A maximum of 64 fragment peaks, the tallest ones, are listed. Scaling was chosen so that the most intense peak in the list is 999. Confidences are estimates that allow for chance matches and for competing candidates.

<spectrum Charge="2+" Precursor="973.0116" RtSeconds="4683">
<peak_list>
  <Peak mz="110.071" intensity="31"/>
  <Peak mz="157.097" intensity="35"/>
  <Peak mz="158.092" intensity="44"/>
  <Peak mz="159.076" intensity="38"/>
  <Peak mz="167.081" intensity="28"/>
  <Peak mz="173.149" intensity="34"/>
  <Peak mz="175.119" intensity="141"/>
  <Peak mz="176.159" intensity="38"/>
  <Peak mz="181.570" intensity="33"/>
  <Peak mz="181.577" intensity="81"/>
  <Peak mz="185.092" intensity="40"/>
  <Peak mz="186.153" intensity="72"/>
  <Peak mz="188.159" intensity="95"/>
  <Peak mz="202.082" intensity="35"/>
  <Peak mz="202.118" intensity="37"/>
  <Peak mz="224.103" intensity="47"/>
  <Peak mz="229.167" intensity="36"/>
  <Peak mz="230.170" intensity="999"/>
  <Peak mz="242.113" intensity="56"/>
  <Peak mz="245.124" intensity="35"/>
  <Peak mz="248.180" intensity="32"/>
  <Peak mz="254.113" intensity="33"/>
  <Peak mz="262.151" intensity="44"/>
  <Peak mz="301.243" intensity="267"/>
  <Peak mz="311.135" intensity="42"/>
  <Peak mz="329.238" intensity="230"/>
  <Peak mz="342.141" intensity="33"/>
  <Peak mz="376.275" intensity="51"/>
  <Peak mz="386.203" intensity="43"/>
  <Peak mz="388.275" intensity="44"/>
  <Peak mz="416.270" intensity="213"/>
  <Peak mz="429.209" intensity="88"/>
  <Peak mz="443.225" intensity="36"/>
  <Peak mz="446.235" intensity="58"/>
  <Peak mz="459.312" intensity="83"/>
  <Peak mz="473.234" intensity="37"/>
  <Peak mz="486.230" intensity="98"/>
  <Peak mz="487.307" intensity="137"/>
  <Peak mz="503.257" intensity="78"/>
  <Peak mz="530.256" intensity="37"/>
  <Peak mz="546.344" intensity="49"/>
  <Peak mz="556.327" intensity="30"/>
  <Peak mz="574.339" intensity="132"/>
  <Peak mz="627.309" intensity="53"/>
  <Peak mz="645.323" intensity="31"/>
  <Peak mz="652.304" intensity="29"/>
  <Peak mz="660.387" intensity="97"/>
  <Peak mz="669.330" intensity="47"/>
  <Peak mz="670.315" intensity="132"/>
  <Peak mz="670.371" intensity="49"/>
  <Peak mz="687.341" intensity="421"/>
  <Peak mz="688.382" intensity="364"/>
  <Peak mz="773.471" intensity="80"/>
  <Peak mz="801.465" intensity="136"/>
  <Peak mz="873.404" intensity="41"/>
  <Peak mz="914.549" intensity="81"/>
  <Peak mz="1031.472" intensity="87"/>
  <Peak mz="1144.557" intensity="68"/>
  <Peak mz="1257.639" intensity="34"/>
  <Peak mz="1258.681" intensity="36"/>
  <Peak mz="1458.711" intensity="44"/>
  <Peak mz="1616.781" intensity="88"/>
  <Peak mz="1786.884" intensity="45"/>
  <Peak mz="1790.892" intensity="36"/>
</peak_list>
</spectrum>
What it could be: {"(tmt)-VSASNILGTGEPSGPSSR": "99%"}
PTMs: a TMT 6/10/11-plex tag on the N-terminus | Precursor mass error: -1.5 ppm | Explained intensity: 84% | Bond coverage: 13 of 17 | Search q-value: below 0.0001 | Protein match: Contactin-2 (Cntn2, Q61330) | Position in protein: 687-704 | Taxon: Mus musculus
Ion assignments: 157.097 [int(PS-CO)], 158.092 [y1-NH3], 159.076 [int(SA)], 167.081 [int(PS-H2O)], 175.119 [y1], 185.092 [int(PS)], 202.082 [int(SN)], 224.103 [int(PSG-H2O)], 230.170 [whole tag], 242.113 [int(PSG)], 245.124 [y2-NH3], 262.151 [y2], 301.243 [a1], 329.238 [b1], 386.203 [int(ASNI)], 388.275 [a2], 416.270 [b2], 429.209 [y4-NH3], 446.235 [y4], 459.312 [a3], 486.230 [y5-NH3], 487.307 [b3], 503.257 [y5], 546.344 [a4], 556.327 [b4-H2O], 574.339 [b4], 660.387 [a5], 669.330 [y7-H2O], 670.315 [y7-NH3], 670.371 [b5-H2O], 687.341 [y7], 688.382 [b5], 773.471 [a6], 801.465 [b6], 873.404 [y9], 914.549 [b7], 1031.472 [y11], 1144.557 [y12], 1257.639 [y13], 1258.681 [b11], 1458.711 [y15], 1616.781 [y17]

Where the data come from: The sample material stems from Mus musculus. The sample: strain: C57BL/6J background; material: hippocampus; time: postnatal day 20; extract: total proteome (phospho-enrichment flow-through), high-pH reversed-phase fraction; tmt mix: 5 control and 5 Ndr1/2 double knockout hippocampi; fraction: high-pH fraction 4. Protease for the digest: trypsin. Measured on Orbitrap Eclipse (HCD).